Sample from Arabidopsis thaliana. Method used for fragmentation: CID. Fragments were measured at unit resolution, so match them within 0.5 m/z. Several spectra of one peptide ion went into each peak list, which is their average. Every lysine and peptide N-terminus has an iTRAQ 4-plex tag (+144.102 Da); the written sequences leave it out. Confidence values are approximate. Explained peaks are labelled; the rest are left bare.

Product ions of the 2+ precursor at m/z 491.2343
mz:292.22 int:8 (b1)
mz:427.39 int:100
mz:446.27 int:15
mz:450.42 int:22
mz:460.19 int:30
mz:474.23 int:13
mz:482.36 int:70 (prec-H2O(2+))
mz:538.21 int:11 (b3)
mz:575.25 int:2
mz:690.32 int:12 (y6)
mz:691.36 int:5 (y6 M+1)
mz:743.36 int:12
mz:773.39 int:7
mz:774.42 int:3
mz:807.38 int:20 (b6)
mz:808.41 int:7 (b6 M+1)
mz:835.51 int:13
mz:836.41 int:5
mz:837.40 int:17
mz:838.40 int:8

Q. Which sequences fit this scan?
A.
1. M(+15.99)VM(+15.99)PGDR | 98%

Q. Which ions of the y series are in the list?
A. y6.

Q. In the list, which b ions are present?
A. b1, b3 and b6.

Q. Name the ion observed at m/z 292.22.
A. Peak m/z 292.22 -> b1: the first residue (M), charge 1+.